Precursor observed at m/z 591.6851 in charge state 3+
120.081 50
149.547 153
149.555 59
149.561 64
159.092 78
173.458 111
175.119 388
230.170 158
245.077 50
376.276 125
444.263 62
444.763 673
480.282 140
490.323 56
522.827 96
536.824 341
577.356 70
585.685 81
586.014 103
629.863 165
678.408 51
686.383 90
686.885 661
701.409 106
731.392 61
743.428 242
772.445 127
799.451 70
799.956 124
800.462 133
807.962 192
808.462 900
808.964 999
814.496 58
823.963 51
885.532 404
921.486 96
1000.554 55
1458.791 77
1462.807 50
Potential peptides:
#1 [TMT6plex]-GK[TMT6plex]EDAIWNLLR (prob. 0.99)
Modifications: a TMT 6/10/11-plex tag on the N-terminus and a TMT 6/10/11-plex tag on K2
Error: -0.9 ppm
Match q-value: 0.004
Protein match: Lactotransferrin (LTF, P02788)
Protein positions: 281-291
Organism: Homo sapiens
Observed mass: 1772.033 Da
Specificity: one end was not made by the enzyme
Residues the ladder does not order: G1-E3
Assigned peaks: [(159.092, "W immonium"), (175.119, "y1"), (230.170, "cleaved tag"), (245.077, "internal-ED"), (444.763, "b4^2"), (480.282, "b5^2"), (536.824, "b6^2"), (585.685, "prec-H2O^3"), (586.014, "prec-NH3^3"), (629.863, "b7^2"), (686.885, "b8^2"), (701.409, "y5"), (743.428, "b9^2"), (814.496, "y6"), (885.532, "y7"), (1000.554, "y8")]

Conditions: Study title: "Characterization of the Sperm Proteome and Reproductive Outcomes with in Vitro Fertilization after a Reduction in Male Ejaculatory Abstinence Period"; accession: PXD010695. Sample source (organism): Homo sapiens. Conditions of this sample: material: sperm from semen; clinical group: normal. Digestion of the proteins employed trypsin. MS/MS on Orbitrap Fusion, fragmentation by HCD.